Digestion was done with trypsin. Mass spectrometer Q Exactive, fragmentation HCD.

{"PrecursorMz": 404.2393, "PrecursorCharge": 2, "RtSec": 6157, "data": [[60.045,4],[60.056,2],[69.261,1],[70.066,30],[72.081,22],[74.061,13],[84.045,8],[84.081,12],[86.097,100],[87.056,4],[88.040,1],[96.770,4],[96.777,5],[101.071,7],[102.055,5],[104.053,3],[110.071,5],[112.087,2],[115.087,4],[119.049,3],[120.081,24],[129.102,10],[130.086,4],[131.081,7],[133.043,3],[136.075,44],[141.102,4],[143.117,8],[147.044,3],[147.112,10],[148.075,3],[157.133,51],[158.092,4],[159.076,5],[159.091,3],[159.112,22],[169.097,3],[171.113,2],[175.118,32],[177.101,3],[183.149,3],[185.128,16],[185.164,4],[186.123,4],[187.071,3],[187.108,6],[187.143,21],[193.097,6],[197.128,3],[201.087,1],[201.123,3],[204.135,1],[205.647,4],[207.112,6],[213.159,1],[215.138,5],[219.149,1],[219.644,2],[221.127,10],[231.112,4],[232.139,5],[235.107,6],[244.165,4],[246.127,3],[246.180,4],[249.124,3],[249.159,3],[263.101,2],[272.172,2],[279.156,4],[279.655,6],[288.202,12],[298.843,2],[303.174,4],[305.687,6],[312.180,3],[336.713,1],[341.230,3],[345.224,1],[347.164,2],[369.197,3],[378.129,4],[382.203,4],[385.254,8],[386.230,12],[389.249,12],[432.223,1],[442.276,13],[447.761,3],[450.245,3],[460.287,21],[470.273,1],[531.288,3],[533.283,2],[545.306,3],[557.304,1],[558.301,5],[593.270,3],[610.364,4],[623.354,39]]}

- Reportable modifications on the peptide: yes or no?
  No reportable modification.

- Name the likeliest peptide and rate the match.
  ALYATIR
Posterior probability: 0.90

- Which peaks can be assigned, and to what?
  74.061 imm. T, 86.097 imm. L/I, 112.087 imm. R-NH3, 136.075 imm. Y, 157.133 a2, 158.092 y1-NH3, 175.118 y1, 185.128 b2, 187.143 internal TI-CO, 197.128 internal TI-H2O, 207.112 internal YA-CO, 215.138 internal TI, 235.107 internal YA, 288.202 y2, 303.174 y5-H2O²⁺, 312.180 y5²⁺, 389.249 y3, 442.276 y4-H2O, 460.287 y4, 623.354 y5

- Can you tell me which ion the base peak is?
  m/z 86.097 is assigned as imm. L/I, that is, the immonium ion of leucine or isoleucine.